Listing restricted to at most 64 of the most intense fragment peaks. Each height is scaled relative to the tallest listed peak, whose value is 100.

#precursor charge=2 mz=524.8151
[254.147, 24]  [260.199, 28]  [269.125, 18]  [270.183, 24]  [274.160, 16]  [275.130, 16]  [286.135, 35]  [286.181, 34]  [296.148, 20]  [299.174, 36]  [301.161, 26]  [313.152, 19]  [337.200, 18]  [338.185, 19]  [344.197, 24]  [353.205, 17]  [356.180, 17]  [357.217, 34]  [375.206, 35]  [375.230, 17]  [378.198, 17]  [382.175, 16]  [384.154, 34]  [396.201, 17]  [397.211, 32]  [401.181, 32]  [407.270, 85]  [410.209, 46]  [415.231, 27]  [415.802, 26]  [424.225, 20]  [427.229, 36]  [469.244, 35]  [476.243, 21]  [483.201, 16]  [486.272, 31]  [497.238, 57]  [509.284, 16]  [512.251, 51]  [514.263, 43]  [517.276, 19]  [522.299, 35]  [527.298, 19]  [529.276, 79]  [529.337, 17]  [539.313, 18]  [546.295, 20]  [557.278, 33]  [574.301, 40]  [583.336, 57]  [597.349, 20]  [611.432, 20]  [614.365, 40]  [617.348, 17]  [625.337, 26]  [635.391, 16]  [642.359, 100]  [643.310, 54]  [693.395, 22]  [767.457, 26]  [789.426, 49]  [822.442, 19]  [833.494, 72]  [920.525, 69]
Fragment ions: 260.20 = y2 | 299.17 = internal ANI | 344.20 = b4 | 375.21 = internal NIF | 407.27 = y3 | 415.23 = b5 | 512.25 = b6-NH3 | 529.28 = b6 | 614.37 = a7 | 625.34 = b7-NH3 | 642.36 = b7 | 789.43 = b8 | 833.49 = y8 | 920.53 = y9
Sequence: KSGAANIFIK
How sure: 99%
Chemical formula: C48H81N13O13
Calculated monoisotopic mass: 1047.6077 Da
Error: +7.6 ppm
Cleavages seen: 7 of 9
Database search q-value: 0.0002

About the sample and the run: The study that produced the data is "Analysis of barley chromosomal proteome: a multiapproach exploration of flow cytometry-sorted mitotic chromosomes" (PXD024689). organism=Hordeum vulgare. Protein digestion was performed with trypsin. For these measurements the instrument was maXis.